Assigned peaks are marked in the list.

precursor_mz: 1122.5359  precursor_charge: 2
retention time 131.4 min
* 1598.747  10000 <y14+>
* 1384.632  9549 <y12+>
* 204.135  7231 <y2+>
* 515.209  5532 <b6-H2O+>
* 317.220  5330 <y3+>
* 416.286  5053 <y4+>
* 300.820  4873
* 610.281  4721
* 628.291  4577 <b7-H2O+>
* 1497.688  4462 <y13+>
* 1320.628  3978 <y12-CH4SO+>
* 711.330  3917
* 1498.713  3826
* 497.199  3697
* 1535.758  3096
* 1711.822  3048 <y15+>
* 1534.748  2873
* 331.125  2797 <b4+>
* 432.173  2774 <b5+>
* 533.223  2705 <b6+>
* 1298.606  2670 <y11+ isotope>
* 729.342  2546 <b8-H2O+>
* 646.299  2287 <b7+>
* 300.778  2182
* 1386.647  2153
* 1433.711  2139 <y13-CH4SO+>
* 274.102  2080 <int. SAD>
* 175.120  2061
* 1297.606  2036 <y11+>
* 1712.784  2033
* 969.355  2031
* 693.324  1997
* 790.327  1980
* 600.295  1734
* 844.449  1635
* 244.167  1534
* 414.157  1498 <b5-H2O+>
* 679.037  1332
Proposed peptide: GSADTTITISDEDFM[Oxidation]EVVLGK
Conf.: 99%
Modifications: oxidation on M15
Molecular formula: C95H154N22O38S
Precursor error: +2.6 ppm
Explained intensity: 63%
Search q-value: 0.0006
Source protein: Peroxisomal multifunctional enzyme type 2 (Hsd17b4, P97852)
Organism: Rattus norvegicus
Order not fixed by the main ion series: G1-D4, D11-V17, G20-K21

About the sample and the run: This one is from Rattus norvegicus. Protease: trypsin. Fragmentation: HCD; instrument: Q Exactive.